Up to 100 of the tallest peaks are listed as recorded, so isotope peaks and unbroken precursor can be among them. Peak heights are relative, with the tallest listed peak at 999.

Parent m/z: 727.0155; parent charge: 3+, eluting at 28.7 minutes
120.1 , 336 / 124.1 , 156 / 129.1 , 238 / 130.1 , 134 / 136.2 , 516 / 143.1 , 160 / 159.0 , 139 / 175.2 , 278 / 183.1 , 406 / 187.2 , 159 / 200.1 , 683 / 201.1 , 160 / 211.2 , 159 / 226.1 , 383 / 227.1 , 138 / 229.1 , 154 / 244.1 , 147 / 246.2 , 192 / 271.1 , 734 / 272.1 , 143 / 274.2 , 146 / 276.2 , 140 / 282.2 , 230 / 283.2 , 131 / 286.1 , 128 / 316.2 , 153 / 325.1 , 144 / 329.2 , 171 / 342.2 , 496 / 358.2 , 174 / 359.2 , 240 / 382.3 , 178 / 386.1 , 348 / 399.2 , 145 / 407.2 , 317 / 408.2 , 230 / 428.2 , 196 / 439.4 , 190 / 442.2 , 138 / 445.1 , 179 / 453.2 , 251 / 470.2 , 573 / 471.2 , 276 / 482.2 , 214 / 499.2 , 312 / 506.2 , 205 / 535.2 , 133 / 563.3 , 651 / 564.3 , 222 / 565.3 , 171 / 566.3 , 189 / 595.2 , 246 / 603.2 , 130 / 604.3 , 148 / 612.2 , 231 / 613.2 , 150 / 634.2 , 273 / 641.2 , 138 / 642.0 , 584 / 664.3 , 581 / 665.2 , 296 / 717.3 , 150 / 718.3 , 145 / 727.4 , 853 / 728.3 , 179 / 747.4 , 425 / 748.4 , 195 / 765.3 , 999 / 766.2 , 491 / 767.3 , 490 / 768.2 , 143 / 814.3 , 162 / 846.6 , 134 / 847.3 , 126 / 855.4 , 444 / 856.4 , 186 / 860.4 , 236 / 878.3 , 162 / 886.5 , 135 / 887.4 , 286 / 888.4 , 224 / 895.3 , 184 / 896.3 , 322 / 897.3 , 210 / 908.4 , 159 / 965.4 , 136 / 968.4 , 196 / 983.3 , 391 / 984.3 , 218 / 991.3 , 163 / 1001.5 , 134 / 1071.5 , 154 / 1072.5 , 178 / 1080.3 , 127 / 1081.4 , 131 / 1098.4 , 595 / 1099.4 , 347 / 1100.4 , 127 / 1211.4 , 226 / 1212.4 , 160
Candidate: AQAAQPQC[Carbamidomethyl]IIDSMTTGVMTR, 99%
Molecular formula: C88H151N27O31S3
Calculated monoisotopic mass: 2178.0231 Da
Explained intensity: 39%
Bonds covered: 15 of 19
Taxon: Drosophila melanogaster
Order not fixed by the main ion series: A1-Q2, P6-I9
Annotated peaks:
m/z 175.2: y1
m/z 200.1: b2
m/z 271.1: b3
m/z 276.2: y2
m/z 325.1: b4-NH3
m/z 342.2: b4
m/z 407.2: y3
m/z 442.2: a5
m/z 453.2: b5-NH3
m/z 470.2: b5
m/z 506.2: y4
m/z 563.3: y5
m/z 564.3: y5 M+1
m/z 664.3: y6
m/z 665.2: y6 M+1
m/z 765.3: y7
m/z 766.2: y7 M+1
m/z 855.4: b8 or y15^2
m/z 896.3: y8
m/z 897.3: y8 M+1
m/z 965.4: y9-H2O
m/z 968.4: b9
m/z 983.3: y9
m/z 984.3: y9 M+1
m/z 1098.4: y10
m/z 1099.4: y10 M+1

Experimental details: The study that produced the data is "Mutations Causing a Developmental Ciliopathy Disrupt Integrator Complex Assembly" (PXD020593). The study's record names Drosophila melanogaster and Homo sapiens. Conditions of this sample: strain: S2. For digestion, trypsin was used. The instrument used was Orbitrap Fusion. MS2 resolution: low (0.5 m/z tolerance).